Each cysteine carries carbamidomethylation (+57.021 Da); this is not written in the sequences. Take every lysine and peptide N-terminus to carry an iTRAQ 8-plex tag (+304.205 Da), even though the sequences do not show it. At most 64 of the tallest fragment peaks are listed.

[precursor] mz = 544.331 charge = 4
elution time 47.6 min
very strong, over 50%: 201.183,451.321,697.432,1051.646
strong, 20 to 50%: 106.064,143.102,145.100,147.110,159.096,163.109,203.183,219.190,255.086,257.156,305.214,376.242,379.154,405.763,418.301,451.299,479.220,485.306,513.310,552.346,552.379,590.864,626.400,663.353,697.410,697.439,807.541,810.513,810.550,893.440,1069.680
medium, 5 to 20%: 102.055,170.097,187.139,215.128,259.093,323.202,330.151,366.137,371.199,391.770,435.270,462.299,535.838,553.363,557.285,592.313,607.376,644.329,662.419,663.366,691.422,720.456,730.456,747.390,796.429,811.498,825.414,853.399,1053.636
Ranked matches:
  AHLALLEQLESLTK, 99%
Mods: only the fixed ones
Molecular formula: C84[13C]14H168N24[15N]2O28
Theoretical neutral mass: 2173.2932 Da
Bonds covered: 8 of 13
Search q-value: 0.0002
Precursor neutral mass: 2173.295 Da
Ions assigned: 102.055 -> Imm-E, 257.156 -> b2++, 305.214 -> tag ion, 376.242 -> b1, 405.763 -> b5++, 435.270 -> internal-HLAL, 451.321 -> y1, 462.299 -> b6++, 485.306 -> a2, 513.310 -> b2, 590.864 -> b8++, 626.400 -> b3, 697.432 -> b4, 810.513 -> b5

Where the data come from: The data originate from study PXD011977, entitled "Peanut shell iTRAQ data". Sample species: Arachis hypogaea. Experimental condition: run type: fraction series; material: shell; extract: high-pH reversed-phase peptide fraction; itraq channels: mixed treatment conditions. Cleaved with trypsin. The peptides were measured on TripleTOF 5600.